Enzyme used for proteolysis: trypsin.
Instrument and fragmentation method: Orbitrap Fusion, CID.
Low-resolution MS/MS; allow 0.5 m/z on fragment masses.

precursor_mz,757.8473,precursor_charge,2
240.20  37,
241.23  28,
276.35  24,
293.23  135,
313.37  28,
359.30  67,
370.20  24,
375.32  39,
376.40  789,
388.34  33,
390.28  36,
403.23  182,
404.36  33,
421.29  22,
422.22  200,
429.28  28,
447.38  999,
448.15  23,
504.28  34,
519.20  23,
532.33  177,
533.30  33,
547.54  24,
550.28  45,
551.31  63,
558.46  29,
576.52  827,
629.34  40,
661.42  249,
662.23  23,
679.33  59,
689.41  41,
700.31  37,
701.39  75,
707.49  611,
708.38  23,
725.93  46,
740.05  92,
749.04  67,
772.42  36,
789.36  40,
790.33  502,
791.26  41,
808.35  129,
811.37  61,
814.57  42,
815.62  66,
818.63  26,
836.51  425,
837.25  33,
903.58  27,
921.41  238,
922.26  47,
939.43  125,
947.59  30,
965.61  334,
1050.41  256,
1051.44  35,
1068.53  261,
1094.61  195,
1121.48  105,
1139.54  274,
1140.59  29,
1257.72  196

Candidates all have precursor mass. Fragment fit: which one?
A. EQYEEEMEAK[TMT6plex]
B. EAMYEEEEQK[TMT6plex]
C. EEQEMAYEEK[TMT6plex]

A - EQYEEEMEAK[TMT6plex].

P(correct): 99%
Peak labels: 376.40 -> y1+; 447.38 -> y2+; 576.52 -> y3+; 707.49 -> y4+; 836.51 -> y5+; 965.61 -> y6+; 1094.61 -> y7+; 1257.72 -> y8+; 421.29 -> b3+; 550.28 -> b4+; 679.33 -> b5+; 808.35 -> b6+; 939.43 -> b7+; 1068.53 -> b8+; 1139.54 -> b9+; 359.30 -> y1-NH3+; 558.46 -> y3-H2O+; 689.41 -> y4-H2O+; 947.59 -> y6-H2O+; 240.20 -> b2-H2O+; 403.23 -> b3-H2O+; 532.33 -> b4-H2O+; 661.42 -> b5-H2O+; 790.33 -> b6-H2O+; 921.41 -> b7-H2O+; 1050.41 -> b8-H2O+; 1121.48 -> b9-H2O+; 749.04 -> precursor-H2O++; 662.23 -> b5-H2O+ iso1; 708.38 -> y4+ iso1; 791.26 -> b6-H2O+ iso1; 922.26 -> b7-H2O+ iso1; 1140.59 -> b9+ iso1